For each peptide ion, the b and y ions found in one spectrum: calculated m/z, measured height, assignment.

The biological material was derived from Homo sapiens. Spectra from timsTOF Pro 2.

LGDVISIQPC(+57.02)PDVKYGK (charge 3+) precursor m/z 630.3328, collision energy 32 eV
mz 286.140 abund 70 [b3]
mz 367.198 abund 49 [y3]
mz 385.208 abund 86 [b4]
mz 483.739 abund 17 [y8^2+]
mz 498.292 abund 54 [b5]
mz 532.266 abund 51 [y9^2+]
mz 585.324 abund 22 [b6]
mz 594.361 abund 29 [y5]
mz 596.295 abund 81 [y10^2+]
mz 696.353 abund 17 [y12^2+]
mz 698.408 abund 42 [b7]
mz 709.388 abund 20 [y6]
mz 752.895 abund 49 [y13^2+]
mz 802.429 abund 97 [y14^2+]
mz 806.441 abund 74 [y7]
mz 826.467 abund 76 [b8]
mz 859.943 abund 100 [y15^2+]
mz 888.453 abund 43 [y16^2+]
mz 966.471 abund 52 [y8]
mz 1063.524 abund 39 [y9]

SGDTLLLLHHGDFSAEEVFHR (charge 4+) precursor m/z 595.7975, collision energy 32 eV
mz 279.661 abund 62 [y4^2+]
mz 312.178 abund 31 [y2]
mz 361.135 abund 30 [b4]
mz 408.704 abund 50 [y6^2+]
mz 444.222 abund 84 [y7^2+]
mz 459.246 abund 6 [y3]
mz 474.219 abund 26 [b5]
mz 544.298 abund 34 [b10^2+]
mz 558.315 abund 51 [y4]
mz 587.304 abund 29 [b6]
mz 647.297 abund 52 [y11^2+]
mz 687.357 abund 36 [y5]
mz 700.388 abund 61 [b7]
mz 715.826 abund 100 [y12^2+]
mz 784.355 abund 12 [y13^2+]
mz 813.472 abund 59 [b8]
mz 816.400 abund 54 [y6]
mz 840.898 abund 47 [y14^2+]
mz 887.437 abund 65 [y7]
mz 897.440 abund 70 [y15^2+]
mz 953.982 abund 42 [y16^2+]
mz 974.469 abund 31 [y8]
mz 1010.524 abund 51 [y17^2+]
mz 1121.537 abund 27 [y9]
mz 1236.564 abund 27 [y10]
mz 1293.586 abund 33 [y11]
mz 1430.645 abund 13 [y12]

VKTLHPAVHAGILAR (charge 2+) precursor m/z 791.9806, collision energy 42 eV
mz 175.119 abund 8 [y1]
mz 529.346 abund 57 [y5]
mz 579.361 abund 100 [b5]
mz 676.414 abund 34 [b6]
mz 737.442 abund 43 [y7]
mz 747.451 abund 47 [b7]
mz 907.547 abund 19 [y9]
mz 1004.600 abund 71 [y10]
mz 1141.659 abund 28 [y11]
mz 1408.842 abund 84 [b14]

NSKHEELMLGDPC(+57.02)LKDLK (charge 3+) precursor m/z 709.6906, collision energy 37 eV
mz 419.706 abund 41 [b7^2+]
mz 437.247 abund 64 [y7^2+]
mz 467.236 abund 36 [b4]
mz 485.227 abund 71 [b8^2+]
mz 541.769 abund 100 [b9^2+]
mz 627.793 abund 99 [b11^2+]
mz 725.321 abund 45 [b6]
mz 830.918 abund 56 [y14^2+]
mz 838.405 abund 8 [b7]
mz 873.486 abund 50 [y7]
mz 969.446 abund 40 [b8]
mz 1045.535 abund 45 [y9]

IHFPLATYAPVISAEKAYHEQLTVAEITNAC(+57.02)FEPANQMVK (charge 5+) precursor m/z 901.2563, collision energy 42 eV
mz 251.150 abund 30 [b2]
mz 377.222 abund 46 [y3]
mz 394.210 abund 30 [y7^2+]
mz 398.219 abund 31 [b3]
mz 472.255 abund 45 [b8^2+]
mz 505.280 abund 17 [y4]
mz 556.300 abund 28 [b10^2+]
mz 605.835 abund 25 [b11^2+]
mz 608.355 abund 26 [b5]
mz 612.281 abund 22 [y10^2+]
mz 619.323 abund 31 [y5]
mz 647.800 abund 50 [y11^2+]
mz 662.377 abund 24 [b12^2+]
mz 679.393 abund 19 [b6]
mz 690.360 abund 25 [y6]
mz 705.893 abund 24 [b13^2+]
mz 755.345 abund 22 [y13^2+]
mz 780.440 abund 30 [b7]
mz 787.413 abund 100 [y7]
mz 905.499 abund 20 [b17^2+]
mz 916.456 abund 42 [y8]
mz 943.504 abund 10 [b8]
mz 1014.541 abund 15 [b9]
mz 1055.560 abund 23 [b19^2+]
mz 1063.524 abund 54 [y9]
mz 1132.556 abund 32 [y20^2+]
mz 1223.555 abund 8 [y10]
mz 1240.652 abund 17 [b22^2+]
mz 1294.592 abund 34 [y11]
mz 1323.746 abund 8 [b12]
mz 1340.710 abund 19 [b24^2+]
mz 1408.635 abund 24 [y12]
mz 1440.750 abund 24 [b26^2+]

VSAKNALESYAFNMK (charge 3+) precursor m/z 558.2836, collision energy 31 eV
mz 278.153 abund 82 [y2]
mz 305.655 abund 78 [y5^2+]
mz 387.186 abund 45 [y6^2+]
mz 392.196 abund 93 [y3]
mz 495.223 abund 100 [y8^2+]
mz 500.283 abund 67 [b5]
mz 539.265 abund 45 [y4]
mz 571.320 abund 75 [b6]
mz 610.302 abund 73 [y5]
mz 684.404 abund 91 [b7]
mz 708.353 abund 25 [y12^2+]
mz 773.365 abund 89 [y6]
mz 787.388 abund 9 [y14^2+]
mz 813.446 abund 66 [b8]
mz 860.397 abund 78 [y7]
mz 900.479 abund 66 [b9]
mz 989.440 abund 46 [y8]
mz 1102.524 abund 56 [y9]
mz 1134.579 abund 77 [b11]
mz 1173.561 abund 30 [y10]
mz 1287.604 abund 66 [y11]
mz 1415.699 abund 34 [y12]